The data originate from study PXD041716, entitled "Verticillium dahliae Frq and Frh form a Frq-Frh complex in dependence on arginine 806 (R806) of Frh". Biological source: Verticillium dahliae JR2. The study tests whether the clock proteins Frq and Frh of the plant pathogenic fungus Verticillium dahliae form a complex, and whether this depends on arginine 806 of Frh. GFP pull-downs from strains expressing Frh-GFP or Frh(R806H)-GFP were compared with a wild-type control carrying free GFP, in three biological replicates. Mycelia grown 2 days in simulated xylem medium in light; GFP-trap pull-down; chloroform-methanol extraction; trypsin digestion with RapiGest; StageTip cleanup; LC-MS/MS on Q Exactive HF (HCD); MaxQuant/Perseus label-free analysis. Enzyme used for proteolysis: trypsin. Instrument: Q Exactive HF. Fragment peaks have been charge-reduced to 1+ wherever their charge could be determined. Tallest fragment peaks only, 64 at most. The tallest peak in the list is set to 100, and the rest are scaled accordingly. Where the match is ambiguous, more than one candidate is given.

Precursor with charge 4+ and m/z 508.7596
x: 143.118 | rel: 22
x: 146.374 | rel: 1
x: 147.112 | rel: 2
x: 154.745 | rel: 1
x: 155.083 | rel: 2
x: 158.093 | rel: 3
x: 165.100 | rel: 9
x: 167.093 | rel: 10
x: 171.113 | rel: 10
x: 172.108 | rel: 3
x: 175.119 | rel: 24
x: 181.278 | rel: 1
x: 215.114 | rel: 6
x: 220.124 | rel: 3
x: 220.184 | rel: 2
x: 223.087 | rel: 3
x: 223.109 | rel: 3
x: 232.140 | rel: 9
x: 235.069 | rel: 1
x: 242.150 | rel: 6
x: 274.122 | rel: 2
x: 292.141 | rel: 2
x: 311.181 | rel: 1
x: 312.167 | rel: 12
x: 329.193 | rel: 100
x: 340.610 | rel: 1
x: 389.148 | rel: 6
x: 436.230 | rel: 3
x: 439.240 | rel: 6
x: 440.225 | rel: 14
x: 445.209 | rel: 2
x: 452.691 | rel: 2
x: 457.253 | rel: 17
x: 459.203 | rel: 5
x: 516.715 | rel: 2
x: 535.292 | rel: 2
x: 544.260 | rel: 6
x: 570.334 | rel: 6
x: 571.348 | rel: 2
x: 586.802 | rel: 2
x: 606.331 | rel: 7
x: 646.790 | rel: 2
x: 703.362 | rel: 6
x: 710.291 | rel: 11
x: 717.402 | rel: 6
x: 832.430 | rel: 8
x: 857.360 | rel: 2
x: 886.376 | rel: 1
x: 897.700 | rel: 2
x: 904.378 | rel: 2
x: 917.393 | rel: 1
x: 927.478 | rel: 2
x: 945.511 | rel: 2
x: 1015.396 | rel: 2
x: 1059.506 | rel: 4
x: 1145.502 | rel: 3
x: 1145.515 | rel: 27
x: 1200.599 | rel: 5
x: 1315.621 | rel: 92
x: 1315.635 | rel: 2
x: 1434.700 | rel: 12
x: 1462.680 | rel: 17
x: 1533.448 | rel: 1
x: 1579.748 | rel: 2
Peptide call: (+57.02)-AVIQHPSHC(+57.02)LDFLQPGR, 50% or AVIQH(+57.02)PSHC(+57.02)LDFLQPGR, 20%
Too few site-determining ions to place the modification firmly.
Precursor neutral mass: 2031.009 Da
Assigned peaks for the leading candidate: y(1) at 175.119 | y(2) at 232.140 | y(3) at 329.193 | y(3)²⁺ at 165.100 | y(4) at 457.253 | y(5) at 570.334 | y(6) at 717.402 | y(7) at 832.430 | y(8) at 945.511 | b(5) at 606.331 | b(8) at 927.478 | b(9)²⁺ at 544.260 | b(10) at 1200.599 | b(11) at 1315.621 | b(12) at 1462.680 | y(1)-NH3 at 158.093 | y(2)-NH3 at 215.114 | y(3)-H2O at 311.181 | y(3)-NH3 at 312.167 | y(4)-H2O at 439.240 | y(4)-NH3 at 440.225 | a(12) at 1434.700 | int(PG) at 155.083 | int(IQ) at 242.150 | int(C(+57.02)L) at 274.122 | int(C(+57.02)LD) at 389.148 | int(PSHC(+57.02)LD) at 710.291